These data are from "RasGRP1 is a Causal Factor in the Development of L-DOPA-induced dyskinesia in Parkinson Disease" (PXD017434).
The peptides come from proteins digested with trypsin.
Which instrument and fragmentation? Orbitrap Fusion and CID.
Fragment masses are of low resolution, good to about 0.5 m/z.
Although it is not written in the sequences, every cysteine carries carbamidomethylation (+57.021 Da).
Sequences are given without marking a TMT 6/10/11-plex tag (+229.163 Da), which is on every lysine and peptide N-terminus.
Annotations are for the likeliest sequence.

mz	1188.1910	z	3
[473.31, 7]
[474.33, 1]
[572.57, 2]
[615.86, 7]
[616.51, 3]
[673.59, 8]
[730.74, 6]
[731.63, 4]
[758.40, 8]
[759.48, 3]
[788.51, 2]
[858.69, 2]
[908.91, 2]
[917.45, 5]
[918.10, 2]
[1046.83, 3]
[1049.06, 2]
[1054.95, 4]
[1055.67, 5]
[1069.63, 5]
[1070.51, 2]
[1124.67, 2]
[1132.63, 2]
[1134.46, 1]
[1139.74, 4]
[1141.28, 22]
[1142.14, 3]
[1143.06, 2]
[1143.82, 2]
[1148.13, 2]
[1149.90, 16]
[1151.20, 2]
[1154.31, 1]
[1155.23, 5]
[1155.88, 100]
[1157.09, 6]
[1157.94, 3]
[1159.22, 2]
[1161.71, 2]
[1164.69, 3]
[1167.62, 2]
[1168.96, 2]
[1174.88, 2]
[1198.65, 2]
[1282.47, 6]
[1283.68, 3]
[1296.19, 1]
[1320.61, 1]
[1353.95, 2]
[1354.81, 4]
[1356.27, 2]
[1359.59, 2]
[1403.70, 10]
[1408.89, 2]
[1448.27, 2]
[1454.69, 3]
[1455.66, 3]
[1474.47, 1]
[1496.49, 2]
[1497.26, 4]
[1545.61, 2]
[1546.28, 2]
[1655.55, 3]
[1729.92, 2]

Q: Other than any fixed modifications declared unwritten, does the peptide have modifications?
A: Yes, it is modified: phosphorylation on T7.

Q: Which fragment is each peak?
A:
- y2, 473.31
- y5, 758.40
- y7++, 615.86
- y8++, 673.59
- y12++, 917.45
- y14++, 1054.95
- y16++, 1141.28
- b7, 1167.62
- b8, 1282.47
- b10, 1454.69
- b7-H3PO4, 1069.63
- prec-H3PO4+++, 1155.88
- y2 iso1, 474.33
- y5 iso1, 759.48
- b7-H3PO4 iso1, 1070.51
- b10 iso1, 1455.66

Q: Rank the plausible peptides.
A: EELEQQT[Phospho]DGDCDEEDDDKDGEVPK, 99%

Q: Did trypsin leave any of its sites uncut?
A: Missed cleavage count: 1; located after K18.

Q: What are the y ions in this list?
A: y2, y5, y7, y8, y12, y14 and y16.

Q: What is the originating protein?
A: Translocation protein SEC62 (Sec62, Q8BU14), residues 369 to 392.

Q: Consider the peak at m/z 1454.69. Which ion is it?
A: The ion at m/z 1454.69 is b10, corresponding to the first 10 residues (EELEQQTDGD), charge 1+.